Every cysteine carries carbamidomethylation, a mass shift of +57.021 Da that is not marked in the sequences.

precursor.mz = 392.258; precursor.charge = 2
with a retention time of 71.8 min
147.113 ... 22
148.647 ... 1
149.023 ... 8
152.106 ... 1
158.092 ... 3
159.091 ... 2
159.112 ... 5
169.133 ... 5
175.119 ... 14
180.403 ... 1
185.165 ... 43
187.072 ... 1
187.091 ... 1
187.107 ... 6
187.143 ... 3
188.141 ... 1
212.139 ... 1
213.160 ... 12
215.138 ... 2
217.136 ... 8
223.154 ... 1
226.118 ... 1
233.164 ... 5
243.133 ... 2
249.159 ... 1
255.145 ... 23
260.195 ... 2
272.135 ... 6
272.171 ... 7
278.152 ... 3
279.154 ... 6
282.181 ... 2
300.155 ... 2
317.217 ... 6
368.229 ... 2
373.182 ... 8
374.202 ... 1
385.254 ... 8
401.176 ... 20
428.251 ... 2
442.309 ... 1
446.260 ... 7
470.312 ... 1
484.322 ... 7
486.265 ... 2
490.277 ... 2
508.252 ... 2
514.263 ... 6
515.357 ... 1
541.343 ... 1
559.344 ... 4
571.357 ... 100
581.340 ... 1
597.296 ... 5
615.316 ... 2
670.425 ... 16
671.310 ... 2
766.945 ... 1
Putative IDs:
#1 IVSVLPR [0.99]
Explained intensity: 60%
Cleavages seen: 6 of 6
Protein match: Coiled-coil domain-containing protein 93 (CCDC93, Q567U6)
Location: 90-96
Protein's organism: Homo sapiens
Explained peaks: y1 +R 175.119 | y2 +P 272.171 | y3 +L 385.254 | y4 +V 484.322 | y5 +S 571.357 | y6 +V 670.425 | b2 +IV 213.160 | y1-NH3 158.092 | y2-NH3 255.145 | y3-NH3 368.229 | b3-H2O 282.181 | a2 185.165 | int VS-CO 159.112 | int VS 187.107

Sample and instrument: Organism(s): Homo sapiens. The study asks how loss of the E3 ubiquitin ligase TRAF7, mutated in meningioma, rewires the proteome of primary meningeal cells. These shotgun proteome runs likely compare TRAF7 knockdown (shTRAF7) with GFP control knockdown (shGFP), in triplicate. Tryptic digests of meningeal cells; about 3 µg peptides on an Ultimate 3000 RSLCnano with in-house C18 column and 140 min gradient, coupled to a Q Exactive HF; data-dependent top-16 acquisition, positive mode, HCD. The peptides come from proteins digested with trypsin. For these measurements the instrument was Q Exactive HF.